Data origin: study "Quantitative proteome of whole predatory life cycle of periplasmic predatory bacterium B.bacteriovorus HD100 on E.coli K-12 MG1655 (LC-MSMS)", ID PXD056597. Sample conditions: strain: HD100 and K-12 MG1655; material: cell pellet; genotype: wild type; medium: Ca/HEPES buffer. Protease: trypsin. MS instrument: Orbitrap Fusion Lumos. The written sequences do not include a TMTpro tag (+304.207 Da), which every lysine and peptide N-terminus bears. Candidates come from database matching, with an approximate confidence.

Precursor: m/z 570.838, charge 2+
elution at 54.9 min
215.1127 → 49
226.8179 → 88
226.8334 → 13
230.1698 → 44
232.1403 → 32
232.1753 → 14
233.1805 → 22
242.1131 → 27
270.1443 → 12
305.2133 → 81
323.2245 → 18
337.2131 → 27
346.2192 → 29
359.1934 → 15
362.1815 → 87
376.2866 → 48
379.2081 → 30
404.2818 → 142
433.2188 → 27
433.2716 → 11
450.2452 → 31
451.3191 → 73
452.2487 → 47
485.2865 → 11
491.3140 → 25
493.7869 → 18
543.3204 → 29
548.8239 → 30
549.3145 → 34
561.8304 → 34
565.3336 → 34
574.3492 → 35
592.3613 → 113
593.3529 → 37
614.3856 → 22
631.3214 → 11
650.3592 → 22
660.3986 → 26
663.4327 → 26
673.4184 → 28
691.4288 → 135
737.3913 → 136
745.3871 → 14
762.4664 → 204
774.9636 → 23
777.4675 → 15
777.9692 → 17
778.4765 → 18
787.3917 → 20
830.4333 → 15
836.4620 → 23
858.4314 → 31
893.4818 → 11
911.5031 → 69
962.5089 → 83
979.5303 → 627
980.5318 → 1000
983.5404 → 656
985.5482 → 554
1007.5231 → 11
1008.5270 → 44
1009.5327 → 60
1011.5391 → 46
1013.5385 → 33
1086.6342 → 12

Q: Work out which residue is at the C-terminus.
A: Arginine, R.

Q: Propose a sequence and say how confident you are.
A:
#1 VSTVAFGR, 0.99

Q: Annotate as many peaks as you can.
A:
215.1127 y2-NH3
232.1403 y2
305.2133 cleaved tag
359.1934 int. STVA
362.1815 y3-NH3
376.2866 a1
379.2081 y3
404.2818 b1
433.2188 y4-NH3
450.2452 y4
491.3140 b2
549.3145 y5
561.8304 p-H2O(2+)
574.3492 b3-H2O
592.3613 b3
650.3592 y6
663.4327 a4
673.4184 b4-H2O
691.4288 b4
737.3913 y7
762.4664 b5

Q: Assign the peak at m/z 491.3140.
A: The ion at m/z 491.3140 is b2, corresponding to the first 2 residues (VS), charge 1+.